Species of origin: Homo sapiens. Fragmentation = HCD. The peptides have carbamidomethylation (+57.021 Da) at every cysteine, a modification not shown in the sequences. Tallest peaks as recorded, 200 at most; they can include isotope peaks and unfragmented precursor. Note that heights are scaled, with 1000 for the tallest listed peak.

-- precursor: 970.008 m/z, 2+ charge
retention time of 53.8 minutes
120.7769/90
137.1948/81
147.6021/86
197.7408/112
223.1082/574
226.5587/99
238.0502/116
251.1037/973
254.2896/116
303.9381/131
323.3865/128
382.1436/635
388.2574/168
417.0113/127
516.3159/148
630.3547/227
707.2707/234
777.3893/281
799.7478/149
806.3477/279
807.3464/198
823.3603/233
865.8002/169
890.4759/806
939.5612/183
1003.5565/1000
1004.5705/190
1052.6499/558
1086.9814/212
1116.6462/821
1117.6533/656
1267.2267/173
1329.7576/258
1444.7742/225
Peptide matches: {"SYMIDNVILLM[Oxidation]NGALQK": "99%"}
Mods: oxidation on M11; Molecular formula: C85H143N21O26S2; Monoisotopic mass: 1937.9955 Da; From protein: V-type proton ATPase subunit d 2 (ATP6V0D2, Q8N8Y2); Location: 103-119; Species: Homo sapiens
Marked peaks: 223.11: a2, 251.10: b2, 382.14: b3, 388.26: y3, 516.32: y5, 630.35: y6, 707.27: b6-NH3, 777.39: y7, 806.35: b7-NH3, 807.35: b7-NH3 13C, 823.36: b7, 890.48: y8, 939.56: y9-CH4SO, 1003.56: y9, 1052.65: y10-CH4SO, 1116.65: y10, 1117.65: y10 13C, 1329.76: y12, 1444.77: y13